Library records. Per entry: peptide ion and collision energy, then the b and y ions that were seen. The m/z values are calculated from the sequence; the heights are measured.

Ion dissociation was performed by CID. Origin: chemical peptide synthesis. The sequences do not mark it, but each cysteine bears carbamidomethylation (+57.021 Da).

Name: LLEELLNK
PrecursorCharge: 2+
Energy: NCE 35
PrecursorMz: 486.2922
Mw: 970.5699
data:
  - [227.175, 280, "b2"]
  - [244.166, 30, "y4^2+"]
  - [261.156, 80, "y2"]
  - [356.218, 50, "b3"]
  - [373.208, 10, "y6^2+"]
  - [374.240, 70, "y3"]
  - [429.750, 20, "y7^2+"]
  - [598.345, 70, "b5"]
  - [616.366, 130, "y5"]
  - [711.429, 80, "b6"]
  - [745.409, 1000, "y6"]
  - [825.472, 30, "b7"]
  - [858.493, 70, "y7"]

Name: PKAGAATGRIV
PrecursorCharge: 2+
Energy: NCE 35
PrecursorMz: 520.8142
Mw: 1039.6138
data:
  - [226.155, 260, "b2"]
  - [297.192, 100, "b3"]
  - [354.214, 20, "b4"]
  - [405.733, 80, "b9^2+"]
  - [425.251, 110, "b5"]
  - [444.293, 80, "y4"]
  - [462.275, 310, "b10^2+"]
  - [472.288, 300, "y10^2+"]
  - [496.288, 90, "b6"]
  - [545.341, 150, "y5"]
  - [597.336, 60, "b7"]
  - [616.378, 250, "y6"]
  - [687.415, 90, "y7"]
  - [744.436, 360, "y8"]
  - [810.458, 10, "b9"]
  - [815.473, 1000, "y9"]
  - [943.568, 10, "y10"]

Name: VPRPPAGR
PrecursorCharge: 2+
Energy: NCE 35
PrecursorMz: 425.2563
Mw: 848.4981
data:
  - [175.119, 90, "y1"]
  - [197.128, 20, "b2"]
  - [200.619, 30, "y4^2+"]
  - [249.145, 60, "y5^2+"]
  - [303.178, 10, "y3"]
  - [309.690, 40, "b6^2+"]
  - [327.196, 200, "y6^2+"]
  - [353.230, 230, "b3"]
  - [375.722, 190, "y7^2+"]
  - [400.230, 50, "y4"]
  - [450.282, 10, "b4"]
  - [497.283, 1000, "y5"]
  - [618.372, 40, "b6"]
  - [675.394, 180, "b7"]

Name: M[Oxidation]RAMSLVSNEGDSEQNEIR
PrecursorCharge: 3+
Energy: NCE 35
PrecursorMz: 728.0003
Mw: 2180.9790
data:
  - [266.148, 21, "y4^2+"]
  - [288.203, 409, "y2"]
  - [330.177, 54, "y5^2+"]
  - [353.672, 54, "b6^2+"]
  - [394.698, 97, "y6^2+"]
  - [403.207, 204, "b7^2+"]
  - [417.246, 258, "y3"]
  - [438.215, 118, "y7^2+"]
  - [446.723, 75, "b8^2+"]
  - [495.728, 32, "y8^2+"]
  - [503.744, 237, "b9^2+"]
  - [506.221, 118, "b4"]
  - [524.239, 215, "y9^2+"]
  - [531.289, 538, "y4"]
  - [568.265, 785, "b10^2+"]
  - [588.760, 226, "y10^2+"]
  - [593.253, 65, "b5"]
  - [596.776, 237, "b11^2+"]
  - [645.781, 495, "y11^2+"]
  - [654.290, 882, "b12^2+"]
  - [659.347, 742, "y5"]
  - [689.297, 914, "y12^2+"]
  - [697.806, 462, "b13^2+"]
  - [706.337, 505, "b6"]
  - [738.832, 65, "y13^2+"]
  - [762.327, 387, "b14^2+"]
  - [788.390, 452, "y6"]
  - [795.374, 32, "y14^2+"]
  - [805.406, 946, "b7"]
  - [826.356, 527, "b15^2+"]
  - [838.890, 32, "y15^2+"]
  - [875.422, 764, "y7"]
  - [883.378, 280, "b16^2+"]
  - [892.438, 312, "b8"]
  - [904.410, 21, "y16^2+"]
  - [939.929, 172, "y17^2+"]
  - [947.899, 699, "b17^2+"]
  - [990.449, 387, "y8"]
  - [1004.441, 1000, "b18^2+"]
  - [1006.481, 183, "b9"]
  - [1047.470, 979, "y9"]
  - [1135.523, 226, "b10"]
  - [1176.513, 129, "y10"]
  - [1192.545, 43, "b11"]
  - [1290.556, 54, "y11"]
  - [1307.572, 54, "b12"]
  - [1377.588, 108, "y12"]
  - [1523.646, 21, "b14"]

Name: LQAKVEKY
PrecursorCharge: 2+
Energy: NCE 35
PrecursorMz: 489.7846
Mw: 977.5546
data:
  - [182.081, 120, "y1"]
  - [242.150, 450, "b2"]
  - [310.176, 150, "y2"]
  - [313.187, 110, "b3"]
  - [333.695, 60, "y5^2+"]
  - [369.213, 30, "y6^2+"]
  - [399.248, 440, "b7^2+"]
  - [433.243, 190, "y7^2+"]
  - [439.219, 80, "y3"]
  - [441.282, 40, "b4"]
  - [538.287, 140, "y4"]
  - [540.350, 100, "b5"]
  - [666.382, 180, "y5"]
  - [669.393, 280, "b6"]
  - [737.419, 1000, "y6"]
  - [797.488, 190, "b7"]
  - [865.478, 40, "y7"]